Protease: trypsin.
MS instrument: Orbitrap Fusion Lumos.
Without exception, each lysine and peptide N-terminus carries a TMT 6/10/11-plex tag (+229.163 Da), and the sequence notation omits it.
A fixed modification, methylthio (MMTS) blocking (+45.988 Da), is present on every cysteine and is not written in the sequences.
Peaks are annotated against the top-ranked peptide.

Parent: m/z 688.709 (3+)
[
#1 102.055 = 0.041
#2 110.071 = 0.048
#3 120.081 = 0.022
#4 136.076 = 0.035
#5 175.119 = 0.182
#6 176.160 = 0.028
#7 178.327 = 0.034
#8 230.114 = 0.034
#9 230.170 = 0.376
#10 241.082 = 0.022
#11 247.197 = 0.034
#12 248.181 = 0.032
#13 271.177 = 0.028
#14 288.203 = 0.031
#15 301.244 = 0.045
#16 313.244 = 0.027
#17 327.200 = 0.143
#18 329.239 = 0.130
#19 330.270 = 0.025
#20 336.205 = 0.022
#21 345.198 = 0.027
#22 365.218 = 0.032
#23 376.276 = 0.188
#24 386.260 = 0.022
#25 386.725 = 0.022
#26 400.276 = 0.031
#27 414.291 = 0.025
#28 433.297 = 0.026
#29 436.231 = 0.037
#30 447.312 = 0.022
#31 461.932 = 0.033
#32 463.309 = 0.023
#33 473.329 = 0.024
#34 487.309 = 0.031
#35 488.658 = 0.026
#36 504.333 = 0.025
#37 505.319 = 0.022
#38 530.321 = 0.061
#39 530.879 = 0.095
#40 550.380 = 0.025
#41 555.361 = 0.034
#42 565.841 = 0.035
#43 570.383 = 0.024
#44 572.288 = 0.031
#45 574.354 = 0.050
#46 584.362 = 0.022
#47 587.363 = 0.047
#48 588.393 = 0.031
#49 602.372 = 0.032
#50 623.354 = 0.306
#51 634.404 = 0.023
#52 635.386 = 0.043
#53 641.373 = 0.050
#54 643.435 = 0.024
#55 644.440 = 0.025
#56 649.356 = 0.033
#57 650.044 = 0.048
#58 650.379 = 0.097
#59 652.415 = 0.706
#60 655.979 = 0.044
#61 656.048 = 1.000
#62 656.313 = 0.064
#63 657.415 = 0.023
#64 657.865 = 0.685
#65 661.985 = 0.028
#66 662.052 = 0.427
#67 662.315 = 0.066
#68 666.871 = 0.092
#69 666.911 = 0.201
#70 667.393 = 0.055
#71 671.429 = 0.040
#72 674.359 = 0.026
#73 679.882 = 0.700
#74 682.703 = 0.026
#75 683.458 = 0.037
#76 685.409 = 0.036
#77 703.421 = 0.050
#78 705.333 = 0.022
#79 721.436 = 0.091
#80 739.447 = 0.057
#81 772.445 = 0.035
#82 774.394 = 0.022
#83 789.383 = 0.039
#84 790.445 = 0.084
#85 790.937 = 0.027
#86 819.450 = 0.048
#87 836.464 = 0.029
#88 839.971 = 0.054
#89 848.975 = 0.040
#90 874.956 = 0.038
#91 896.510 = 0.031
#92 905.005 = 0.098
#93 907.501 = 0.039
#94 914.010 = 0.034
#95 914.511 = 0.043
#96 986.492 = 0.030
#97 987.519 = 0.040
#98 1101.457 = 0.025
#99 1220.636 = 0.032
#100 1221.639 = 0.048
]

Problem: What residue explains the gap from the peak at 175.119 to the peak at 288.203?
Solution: Delta = 113.084; match: leucine or isoleucine (L/I) (residue mass 113.084).

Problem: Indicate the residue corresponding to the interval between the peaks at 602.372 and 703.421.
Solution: That is a gap of 101.049, so it matches threonine (T) (residue mass 101.048).

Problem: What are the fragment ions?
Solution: y1 +R 175.119, y2 +I 288.203, y5 +PAV 555.361, y6 +P 652.415, b1 +V 329.239, b2 +A 400.276, b4 +TT 602.372, b5 +T 703.421, b6 +S 790.445, b8++ +LR 530.321, b9++ +A 565.841, b10++ +D 623.354, y2-NH3 271.177, y6-NH3 635.386, y7-H3PO4 721.436, y8-H3PO4 836.464, y9-H3PO4 907.501, y10-H2O++ 572.288, y16-H3PO4++ 819.450, b4-H2O 584.362, b5-H2O 685.409, b6-H2O 772.445, b11-H3PO4++ 657.865, b15-H3PO4++ 839.971, b16-H3PO4++ 896.510, a1 301.244, a3 473.329, prec-H3PO4+++ 656.048, prec-H2O+++ 682.703, int PPAV 365.218, cleaved tag 230.170

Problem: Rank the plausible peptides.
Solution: VATTTSLRADS(ph)PPAVIR (confidence 99%)

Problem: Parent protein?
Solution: Nascent polypeptide-associated complex subunit alpha, muscle-specific form (Naca, P70670), residues 555 to 571.

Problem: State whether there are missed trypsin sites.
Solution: Cleavage did not occur after R8; the total is 1.

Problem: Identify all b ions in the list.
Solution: b1, b2, b4, b5, b6, b8, b9 and b10.